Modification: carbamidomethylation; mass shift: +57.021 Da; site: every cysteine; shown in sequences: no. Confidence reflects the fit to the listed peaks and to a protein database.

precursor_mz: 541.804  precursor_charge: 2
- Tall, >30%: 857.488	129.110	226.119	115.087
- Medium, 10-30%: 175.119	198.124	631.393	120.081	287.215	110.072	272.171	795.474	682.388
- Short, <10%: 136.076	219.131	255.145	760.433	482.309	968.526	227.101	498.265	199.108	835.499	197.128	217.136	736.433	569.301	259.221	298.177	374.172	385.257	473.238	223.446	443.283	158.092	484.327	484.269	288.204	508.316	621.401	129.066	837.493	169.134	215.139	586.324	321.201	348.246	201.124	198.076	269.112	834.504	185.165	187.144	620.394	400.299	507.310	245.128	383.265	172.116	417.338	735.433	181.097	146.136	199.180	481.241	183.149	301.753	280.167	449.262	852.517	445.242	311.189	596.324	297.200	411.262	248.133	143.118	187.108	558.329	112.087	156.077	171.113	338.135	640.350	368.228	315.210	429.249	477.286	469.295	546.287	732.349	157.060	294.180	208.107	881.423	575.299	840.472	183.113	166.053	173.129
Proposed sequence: PQPEFVLPR, probability 0.99
Molecular formula: C51H79N13O13 | Monoisotopic mass: 1081.5920 Da | Bond coverage: 7 of 8 | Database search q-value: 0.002 | Protein match: Caytaxin (ATCAY, Q86WG3) | Location: 337-345 | Species: Homo sapiens | Precursor neutral mass: 1081.593 Da | Order not fixed by the main ion series: P1-Q2
Marked peaks: 112.087 [immonium R-NH3], 120.081 [immonium F], 158.092 [y1-NH3], 175.119 [y1], 198.124 [a2], 199.108 [internal PE-CO], 208.107 [b2-H2O], 226.119 [b2], 227.101 [internal PE], 255.145 [y2-NH3], 272.171 [y2], 368.228 [y3-NH3], 374.172 [internal PEF], 385.257 [y3], 429.249 [y7++], 473.238 [internal PEFV], 484.269 [y8-H2O++], 484.327 [y4], 586.324 [internal PEFVL], 631.393 [y5], 760.433 [y6], 857.488 [y7], 968.526 [y8-NH3]

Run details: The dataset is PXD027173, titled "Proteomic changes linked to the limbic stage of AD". Sampled organism(s): Homo sapiens. Postmortem brain regions affected in the limbic stage of Alzheimer's disease (Braak III-IV) were compared with control brains by global proteomics, acetylation stoichiometry and phosphoproteomics. The regions are total hippocampus, CA1, entorhinal cortex and perirhinal cortex. Only 7 runs are deposited here, all from Alzheimer's disease tissue, mostly phosphoproteome runs. Experimental condition: material: brain tissue, entorhinal cortex; clinical group: Alzheimer's disease (Braak stage III-IV); extract: NAS-d3 chemical acetylation, unenriched peptides (global proteome and acetylome). Proteins were cut into peptides with trypsin. Peptides were fragmented with HCD and the spectra were recorded on Q Exactive HF.